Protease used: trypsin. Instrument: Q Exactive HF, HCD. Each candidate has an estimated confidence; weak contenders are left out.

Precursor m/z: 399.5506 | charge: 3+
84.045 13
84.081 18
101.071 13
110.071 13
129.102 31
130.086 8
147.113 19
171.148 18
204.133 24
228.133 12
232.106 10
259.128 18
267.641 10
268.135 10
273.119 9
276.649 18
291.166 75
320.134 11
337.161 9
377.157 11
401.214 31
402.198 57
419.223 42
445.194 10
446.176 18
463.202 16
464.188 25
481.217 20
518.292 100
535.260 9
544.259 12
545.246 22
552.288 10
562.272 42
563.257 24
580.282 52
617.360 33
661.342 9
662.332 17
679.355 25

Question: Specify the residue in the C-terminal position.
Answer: Residue: lysine (K).

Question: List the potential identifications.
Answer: QAHGSVVVQSGK
Estimated confidence: very strong, 99%

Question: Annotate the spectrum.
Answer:
imm. Q-NH3	84.045
imm. K-NH3	84.081
a1	101.071
imm. H	110.071
y1-H2O	129.102
y1-NH3	130.086
y1	147.113
y2	204.133
internal VQ	228.133
b5-H2O 2+	232.106
internal QSG	273.119
y3	291.166
b3-NH3	320.134
b3	337.161
b4-NH3	377.157
y4-H2O	401.214
y4-NH3	402.198
y4	419.223
b5-H2O	463.202
b5-NH3	464.188
b5	481.217
y5	518.292
a6	552.288
b6-H2O	562.272
b6-NH3	563.257
b6	580.282
y6	617.360
b7-H2O	661.342
b7	679.355